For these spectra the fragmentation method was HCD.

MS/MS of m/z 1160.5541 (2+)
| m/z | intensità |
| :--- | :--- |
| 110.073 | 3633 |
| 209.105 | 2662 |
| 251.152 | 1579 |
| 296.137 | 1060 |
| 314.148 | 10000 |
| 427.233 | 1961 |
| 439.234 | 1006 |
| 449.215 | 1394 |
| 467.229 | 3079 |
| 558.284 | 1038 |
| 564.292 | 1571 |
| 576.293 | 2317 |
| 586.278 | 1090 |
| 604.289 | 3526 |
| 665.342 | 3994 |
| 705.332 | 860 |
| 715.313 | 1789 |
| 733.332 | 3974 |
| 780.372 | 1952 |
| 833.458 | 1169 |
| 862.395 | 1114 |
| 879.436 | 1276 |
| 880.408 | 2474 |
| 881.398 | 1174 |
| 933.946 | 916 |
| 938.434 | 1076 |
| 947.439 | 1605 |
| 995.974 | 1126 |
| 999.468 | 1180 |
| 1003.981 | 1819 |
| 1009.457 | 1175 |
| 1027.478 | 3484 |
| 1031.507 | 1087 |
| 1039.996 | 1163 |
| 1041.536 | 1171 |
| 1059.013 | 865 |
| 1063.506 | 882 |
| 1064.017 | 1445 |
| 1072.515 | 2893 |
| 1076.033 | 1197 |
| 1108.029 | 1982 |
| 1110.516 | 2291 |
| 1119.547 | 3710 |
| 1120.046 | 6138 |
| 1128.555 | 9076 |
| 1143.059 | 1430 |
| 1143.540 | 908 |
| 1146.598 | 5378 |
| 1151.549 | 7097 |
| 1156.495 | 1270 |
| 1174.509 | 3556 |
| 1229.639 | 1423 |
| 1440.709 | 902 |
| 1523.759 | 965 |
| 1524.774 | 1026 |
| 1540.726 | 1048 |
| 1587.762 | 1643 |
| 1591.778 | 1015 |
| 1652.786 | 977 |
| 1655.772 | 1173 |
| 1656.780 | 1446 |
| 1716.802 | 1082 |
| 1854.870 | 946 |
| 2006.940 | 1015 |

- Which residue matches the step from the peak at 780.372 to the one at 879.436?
  A difference of 99.064 is observed; it matches valine (V), residue mass 99.068.

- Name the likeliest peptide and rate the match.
  1. ELSHHEFFM(+15.99)PGLVDTHIHAS - 99%

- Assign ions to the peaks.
  - 314.148: y(3)
- 1128.555: precursor-CH4SO++
- 1151.549: precursor-H2O++
- 1146.598: y(11)
- 665.342: y(6)
- 733.332: b(6)
- 110.073: immonium H
- 1174.509: b(9)
- 604.289: b(5)
- 1027.478: b(8)
- 467.229: b(4)
- 1072.515: b(18)++
- 209.105: int. HA
- 880.408: b(7)
- 576.293: a(5)
- 1108.029: b(19)++
- 427.233: y(4)
- 780.372: y(7)
- 1003.981: b(17)++
- 715.313: b(6)-H2O
- 1587.762: y(14)
- 947.439: b(16)++
- 251.152: int. HI
- 564.292: y(5)
- 1656.780: b(14) 13C
- 1064.017: b(18)-H2O++ 13C
- 1229.639: y(12)-CH4SO
- 449.215: b(4)-H2O
- 879.436: y(8)
- 1156.495: b(9)-H2O
- 1009.457: b(8)-H2O
- 1655.772: b(14)
- 995.974: y(17)++
- 862.395: b(7)-H2O
- 586.278: b(5)-H2O
- 1716.802: y(15)
- 938.434: b(16)-H2O++
- 296.137: y(3)-H2O
- 1540.726: b(13)
- 2006.940: b(17)
- 439.234: a(4)
- 1440.709: y(13)
- 1063.506: b(18)-H2O++
- 705.332: a(6)

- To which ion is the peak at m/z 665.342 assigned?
  m/z 665.342, ion y(6), the last 6 residues (THIHAS), charge 1+.